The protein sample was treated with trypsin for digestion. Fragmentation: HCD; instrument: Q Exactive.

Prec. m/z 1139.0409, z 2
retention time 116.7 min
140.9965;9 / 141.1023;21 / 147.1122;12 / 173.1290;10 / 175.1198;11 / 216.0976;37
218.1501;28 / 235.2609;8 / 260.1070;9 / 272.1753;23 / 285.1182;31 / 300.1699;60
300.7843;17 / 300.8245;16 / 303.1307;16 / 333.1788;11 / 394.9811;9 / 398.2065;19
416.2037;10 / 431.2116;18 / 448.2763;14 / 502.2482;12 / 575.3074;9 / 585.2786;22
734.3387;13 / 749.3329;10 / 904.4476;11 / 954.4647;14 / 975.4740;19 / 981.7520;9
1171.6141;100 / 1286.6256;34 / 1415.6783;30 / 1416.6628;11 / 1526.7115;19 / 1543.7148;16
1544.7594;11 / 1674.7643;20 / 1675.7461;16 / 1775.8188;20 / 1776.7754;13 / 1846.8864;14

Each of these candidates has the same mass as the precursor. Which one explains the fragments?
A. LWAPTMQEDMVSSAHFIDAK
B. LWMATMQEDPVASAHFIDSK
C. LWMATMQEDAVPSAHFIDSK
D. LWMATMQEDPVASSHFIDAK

D - LWMATMQEDPVASSHFIDAK.

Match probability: 99%
Peak annotations: y1 = 147.1122, y2 = 218.1501, y3 = 333.1788, y8 = 904.4476, y9 = 975.4740, y11 = 1171.6141, y12 = 1286.6256, y13 = 1415.6783, y14 = 1543.7148, y15 = 1674.7643, y16 = 1775.8188, y17 = 1846.8864, b2 = 300.1699, b3 = 431.2116, b4 = 502.2482, b6 = 734.3387, y5-H2O = 575.3074, y14-NH3 = 1526.7115, b5-H2O = 585.2786, a2 = 272.1753, MQ internal = 260.1070